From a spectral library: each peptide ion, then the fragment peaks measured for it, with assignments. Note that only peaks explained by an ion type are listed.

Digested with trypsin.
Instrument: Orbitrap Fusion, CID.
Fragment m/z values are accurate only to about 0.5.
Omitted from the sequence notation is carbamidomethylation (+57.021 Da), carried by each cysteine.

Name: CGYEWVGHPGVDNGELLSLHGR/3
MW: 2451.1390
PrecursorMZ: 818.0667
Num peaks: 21
369.14 13 y3
381.12 19 b3
482.27 13 y4
510.26 17 b4
569.29 44 y5
570.36 12 y5 13C
679.21 9 b12²⁺
682.41 34 y6
683.31 14 y6 13C
732.66 100 y14²⁺
795.58 65 y7
796.56 26 y7 13C
801.04 18 y15²⁺
829.68 29 y16²⁺ or b15²⁺
879.34 54 y17²⁺
886.09 10 b16²⁺
972.21 63 y18²⁺
989.46 17 b8
990.44 9 b8 13C
1037.01 52 y19²⁺
1463.74 9 y14
Match confidence: 0.99

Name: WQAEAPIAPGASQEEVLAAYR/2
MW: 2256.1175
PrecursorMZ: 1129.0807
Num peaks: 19
586.30 14 b5
593.21 9 y5
692.37 5 y6
796.42 21 b7
797.45 9 b7 13C
836.42 7 y16²⁺
850.37 7 b8-NH3
867.52 19 b8
868.38 12 b8 13C
872.37 10 y17²⁺
972.05 11 y19²⁺
1165.52 5 y10
1390.77 93 y13
1391.69 100 y13 13C
1461.76 42 y14
1462.79 27 y14 13C
1671.91 46 y16
1743.02 8 y17
1743.86 7 y17 13C
Match confidence: 0.99

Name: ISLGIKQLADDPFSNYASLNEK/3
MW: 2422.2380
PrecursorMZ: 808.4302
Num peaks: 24
390.14 22 y3
503.29 24 y4
578.17 31 b11²⁺
590.28 70 y5
591.20 27 y5 13C
626.74 54 b12²⁺
635.54 70 y11²⁺
661.37 100 y6
662.41 28 y6 13C
700.00 23 b13²⁺
743.62 40 b14²⁺
750.48 18 y13²⁺
786.15 31 y14²⁺
824.41 30 y7
842.35 19 y15²⁺
882.26 59 b16²⁺
917.78 43 b17²⁺
924.52 27 b9
938.55 34 y8
939.53 17 y8 13C
1008.52 21 b19-H2O²⁺ or y9-NH3
1017.83 25 b19²⁺
1025.49 28 y9
1154.70 64 b11
Match confidence: 0.99